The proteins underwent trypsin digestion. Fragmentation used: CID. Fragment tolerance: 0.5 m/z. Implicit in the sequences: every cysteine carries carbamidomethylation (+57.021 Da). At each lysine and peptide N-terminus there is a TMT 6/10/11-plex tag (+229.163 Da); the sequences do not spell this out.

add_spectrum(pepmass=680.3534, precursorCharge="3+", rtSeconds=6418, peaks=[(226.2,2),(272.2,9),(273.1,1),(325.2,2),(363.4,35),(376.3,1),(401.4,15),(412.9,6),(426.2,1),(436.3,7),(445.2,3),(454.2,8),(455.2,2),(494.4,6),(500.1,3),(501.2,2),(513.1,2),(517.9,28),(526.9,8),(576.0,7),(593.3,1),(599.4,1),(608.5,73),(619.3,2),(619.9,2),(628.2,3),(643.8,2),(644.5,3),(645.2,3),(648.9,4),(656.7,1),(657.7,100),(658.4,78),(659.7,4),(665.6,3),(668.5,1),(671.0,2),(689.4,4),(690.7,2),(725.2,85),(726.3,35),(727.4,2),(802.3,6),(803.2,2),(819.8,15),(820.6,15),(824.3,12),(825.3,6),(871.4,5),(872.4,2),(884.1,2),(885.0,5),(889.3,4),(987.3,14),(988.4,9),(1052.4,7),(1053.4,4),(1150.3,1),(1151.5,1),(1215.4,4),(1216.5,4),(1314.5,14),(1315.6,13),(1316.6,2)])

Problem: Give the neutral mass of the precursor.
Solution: Neutral mass = 3 × (m/z − 1.00728) = 2038.038 Da.

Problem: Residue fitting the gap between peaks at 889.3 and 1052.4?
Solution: The residue matching the gap of 163.1 is tyrosine (Y), residue mass 163.1.

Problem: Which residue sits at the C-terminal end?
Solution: Arginine [R].

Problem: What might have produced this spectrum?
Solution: ECGLLSYYVPQVEPR [confident, 99%]

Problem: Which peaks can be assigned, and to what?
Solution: 272.2 -> y2+, 500.1 -> y4+, 628.2 -> y5+, 725.2 -> y6+, 363.4 -> y6++, 824.3 -> y7+, 412.9 -> y7++, 987.3 -> y8+, 494.4 -> y8++, 689.4 -> b4+, 802.3 -> b5+, 401.4 -> b5++, 889.3 -> b6+, 1052.4 -> b7+, 526.9 -> b7++, 1215.4 -> b8+, 608.5 -> b8++, 1314.5 -> b9+, 657.7 -> b9++, 819.8 -> b12++, 871.4 -> b6-H2O+, 517.9 -> b7-H2O++, 726.3 -> y6+ 13C, 803.2 -> b5+ 13C, 825.3 -> y7+ 13C, 872.4 -> b6-H2O+ 13C, 988.4 -> y8+ 13C, 1053.4 -> b7+ 13C, 1216.5 -> b8+ 13C, 1315.6 -> b9+ 13C